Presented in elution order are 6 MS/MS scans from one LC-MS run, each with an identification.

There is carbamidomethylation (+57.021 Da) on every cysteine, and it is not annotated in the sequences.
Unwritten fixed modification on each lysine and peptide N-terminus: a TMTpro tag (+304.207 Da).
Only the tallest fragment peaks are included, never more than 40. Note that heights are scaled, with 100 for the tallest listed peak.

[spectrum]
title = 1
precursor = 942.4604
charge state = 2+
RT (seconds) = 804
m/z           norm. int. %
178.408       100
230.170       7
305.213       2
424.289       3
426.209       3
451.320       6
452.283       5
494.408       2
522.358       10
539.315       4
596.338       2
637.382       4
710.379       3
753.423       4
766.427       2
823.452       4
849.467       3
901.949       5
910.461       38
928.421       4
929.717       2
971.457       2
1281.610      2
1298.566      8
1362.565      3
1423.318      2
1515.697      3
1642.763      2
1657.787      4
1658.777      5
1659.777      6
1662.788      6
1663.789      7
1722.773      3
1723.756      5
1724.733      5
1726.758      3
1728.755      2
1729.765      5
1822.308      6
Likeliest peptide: FSGNCTM(+15.99)EDAK - highly likely, 90%
Calculated monoisotopic mass: 1882.9050 Da
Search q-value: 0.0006
Precursor neutral mass: 1882.906 Da
Peptide ends: one end was not made by the enzyme
Fragment matches:
- 305.213: whole tag
- 424.289: a1
- 451.320: y1
- 452.283: b1
- 522.358: y2
- 539.315: b2
- 596.338: b3
- 637.382: y3
- 710.379: b4
- 766.427: y4
- 849.467: y5-64
- 910.461: parent-64(2+)
- 971.457: b6
- 1281.610: y9-64
- 1298.566: b9-64
- 1362.565: b9

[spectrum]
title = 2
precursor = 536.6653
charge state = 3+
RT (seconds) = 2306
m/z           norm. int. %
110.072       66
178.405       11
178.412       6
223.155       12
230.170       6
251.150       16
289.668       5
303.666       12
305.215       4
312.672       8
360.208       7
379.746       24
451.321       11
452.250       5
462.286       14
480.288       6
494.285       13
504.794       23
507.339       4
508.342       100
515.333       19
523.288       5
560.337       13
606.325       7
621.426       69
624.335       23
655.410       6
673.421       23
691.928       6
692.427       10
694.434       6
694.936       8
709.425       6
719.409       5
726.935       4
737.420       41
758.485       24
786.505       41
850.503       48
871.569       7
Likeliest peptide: M(+15.99)ATILHLGK - almost certain, 99%
Calculated monoisotopic mass: 1606.9726 Da
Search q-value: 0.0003
Precursor neutral mass: 1606.974 Da
Peptide ends: one end was not made by the enzyme
Fragment matches:
- 110.072: immonium H
- 223.155: int LH-28
- 251.150: int LH
- 305.215: whole tag
- 379.746: y4(2+)
- 451.321: y1
- 452.250: b1
- 494.285: b6(2+)
- 508.342: y2
- 515.333: parent-64(3+)
- 523.288: b2
- 560.337: b3-64
- 606.325: b3-18
- 621.426: y3
- 624.335: b3
- 673.421: b4-64
- 709.425: a4
- 719.409: b4-18
- 737.420: b4
- 758.485: y4
- 786.505: b5-64
- 850.503: b5
- 871.569: y5

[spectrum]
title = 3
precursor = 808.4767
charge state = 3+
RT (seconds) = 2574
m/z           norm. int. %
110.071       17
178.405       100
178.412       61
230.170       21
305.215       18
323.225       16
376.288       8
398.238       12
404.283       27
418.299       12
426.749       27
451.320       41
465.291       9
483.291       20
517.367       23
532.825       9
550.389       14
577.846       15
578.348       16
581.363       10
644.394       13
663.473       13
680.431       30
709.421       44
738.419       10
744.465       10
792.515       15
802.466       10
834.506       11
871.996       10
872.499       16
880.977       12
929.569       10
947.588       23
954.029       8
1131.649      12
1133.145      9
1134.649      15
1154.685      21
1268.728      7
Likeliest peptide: VIYPGLPSHPQHELVK picked at isotope +1 - almost certain, 99%
Calculated monoisotopic mass: 2421.4029 Da
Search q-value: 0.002
Precursor neutral mass: 2422.408 Da (M+1 peak)
Fragment matches:
- 110.071: immonium H
- 305.215: whole tag
- 376.288: a1
- 404.283: b1
- 451.320: y1
- 465.291: y5(2+)
- 517.367: b2
- 550.389: y2
- 577.846: y7(2+)
- 578.348: y7(2+)+i
- 663.473: y3
- 680.431: b3
- 738.419: y10(2+)
- 792.515: y4
- 802.466: parent-17(3+)
- 834.506: b5
- 871.996: y13(2+)
- 872.499: y13(2+)+i
- 929.569: y5
- 947.588: b6
- 1154.685: y7
- 1268.728: b9

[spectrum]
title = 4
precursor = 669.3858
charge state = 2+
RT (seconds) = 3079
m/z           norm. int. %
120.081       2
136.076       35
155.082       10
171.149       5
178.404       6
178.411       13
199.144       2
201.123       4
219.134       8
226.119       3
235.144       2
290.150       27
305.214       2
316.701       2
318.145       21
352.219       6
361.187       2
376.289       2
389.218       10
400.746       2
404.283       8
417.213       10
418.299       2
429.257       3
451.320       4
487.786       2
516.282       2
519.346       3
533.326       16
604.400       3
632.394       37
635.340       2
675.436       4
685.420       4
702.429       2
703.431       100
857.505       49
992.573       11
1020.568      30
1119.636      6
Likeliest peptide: VEVAPGYVVT - almost certain, 99%
Calculated monoisotopic mass: 1336.7563 Da
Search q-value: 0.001
Precursor neutral mass: 1336.757 Da
Peptide ends: one end was not made by the enzyme
Fragment matches:
- 136.076: immonium Y
- 155.082: int PG
- 171.149: int VV-28
- 199.144: int VV
- 201.123: y2-18
- 219.134: y2
- 226.119: int APG
- 305.214: whole tag
- 318.145: int PGY
- 376.289: a1
- 404.283: b1
- 417.213: int PGYV
- 516.282: int PGYVV
- 533.326: b2
- 604.400: a3
- 632.394: b3
- 635.340: y6
- 675.436: a4
- 685.420: b4-18
- 703.431: b4
- 857.505: b6
- 992.573: a7
- 1020.568: b7
- 1119.636: b8

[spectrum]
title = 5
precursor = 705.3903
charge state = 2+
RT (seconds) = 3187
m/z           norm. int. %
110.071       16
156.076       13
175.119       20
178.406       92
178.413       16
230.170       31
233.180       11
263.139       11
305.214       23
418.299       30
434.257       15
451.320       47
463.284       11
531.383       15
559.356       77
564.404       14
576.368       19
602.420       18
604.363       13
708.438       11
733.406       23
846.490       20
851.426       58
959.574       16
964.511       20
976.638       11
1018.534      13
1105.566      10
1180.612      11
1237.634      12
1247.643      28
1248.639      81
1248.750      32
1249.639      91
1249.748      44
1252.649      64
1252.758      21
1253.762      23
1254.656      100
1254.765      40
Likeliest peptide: SALCDLLGTR - almost certain, 99%
Calculated monoisotopic mass: 1408.7669 Da
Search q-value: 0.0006
Precursor neutral mass: 1408.766 Da
Peptide ends: one end was not made by the enzyme
Fragment matches:
- 175.119: y1
- 305.214: whole tag
- 463.284: b2
- 559.356: y5
- 576.368: b3
- 851.426: b5
- 964.511: b6
- 1018.534: y9

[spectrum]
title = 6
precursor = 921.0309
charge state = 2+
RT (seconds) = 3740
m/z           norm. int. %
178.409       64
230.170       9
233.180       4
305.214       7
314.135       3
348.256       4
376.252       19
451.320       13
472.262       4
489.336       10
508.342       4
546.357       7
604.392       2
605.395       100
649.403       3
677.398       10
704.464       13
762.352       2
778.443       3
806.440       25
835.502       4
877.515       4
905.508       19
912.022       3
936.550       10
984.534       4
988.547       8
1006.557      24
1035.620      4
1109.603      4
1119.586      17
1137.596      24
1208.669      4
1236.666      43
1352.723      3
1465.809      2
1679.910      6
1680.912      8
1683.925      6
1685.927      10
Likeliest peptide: ALGMEVTMVPGK - almost certain, 99%
Calculated monoisotopic mass: 1840.0448 Da
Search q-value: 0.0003
Precursor neutral mass: 1840.047 Da
Peptide ends: one end was not made by the enzyme
Fragment matches:
- 305.214: whole tag
- 348.256: a1
- 376.252: b1
- 451.320: y1
- 489.336: b2
- 508.342: y2
- 546.357: b3
- 605.395: y3
- 649.403: a4
- 677.398: b4
- 704.464: y4
- 778.443: a5
- 806.440: b5
- 835.502: y5
- 877.515: a6
- 905.508: b6
- 912.022: parent-18(2+)
- 936.550: y6
- 988.547: b7-18
- 1006.557: b7
- 1035.620: y7
- 1109.603: a8
- 1119.586: b8-18
- 1137.596: b8
- 1208.669: a9
- 1236.666: b9
- 1352.723: y10
- 1465.809: y11

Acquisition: The sample was taken from Homo sapiens. Sample details: strain: HCT116; material: cell lysate; extract: soluble fraction after 48-58 °C heat gradient; multiplexed treatments: water control, O-acetyl-ADP-ribose, ADP-ribose, nicotinamide, NAD, AMP (1 mM each). Digested with trypsin. Data were collected with HCD fragmentation on Orbitrap Fusion Lumos.